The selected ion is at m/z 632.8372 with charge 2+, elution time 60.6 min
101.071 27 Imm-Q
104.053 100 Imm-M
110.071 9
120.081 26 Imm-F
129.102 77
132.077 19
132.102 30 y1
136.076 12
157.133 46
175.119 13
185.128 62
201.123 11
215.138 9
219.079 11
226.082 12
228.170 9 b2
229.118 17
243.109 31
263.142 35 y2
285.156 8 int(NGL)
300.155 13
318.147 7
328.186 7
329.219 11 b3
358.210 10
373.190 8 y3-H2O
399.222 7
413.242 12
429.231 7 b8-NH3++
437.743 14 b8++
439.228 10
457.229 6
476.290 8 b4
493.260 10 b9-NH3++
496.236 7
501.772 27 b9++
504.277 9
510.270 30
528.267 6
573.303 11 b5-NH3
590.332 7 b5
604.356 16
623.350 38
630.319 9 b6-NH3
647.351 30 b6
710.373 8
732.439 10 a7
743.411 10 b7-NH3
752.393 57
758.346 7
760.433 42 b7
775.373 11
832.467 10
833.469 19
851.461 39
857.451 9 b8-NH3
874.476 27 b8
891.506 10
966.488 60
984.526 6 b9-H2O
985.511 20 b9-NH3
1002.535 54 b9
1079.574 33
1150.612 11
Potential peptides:
  KVTFNGLNQMI: confident, 99%
Modified residues: none
Elemental formula: C56H93N15O16S
Share of listed intensity explained: 42%
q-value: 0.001
Protein: Decorin (DCN, P07585)
Residues: 167-177
Observed mass: 1263.660 Da
Termini: one end was not made by the enzyme
Order not shown by the fragments: K1-V2

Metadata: Taxon: Homo sapiens. The sample: material: healthy skin; clinical group: healthy volunteer. Digestion protease: trypsin. MS instrument: Q Exactive | fragmentation: HCD.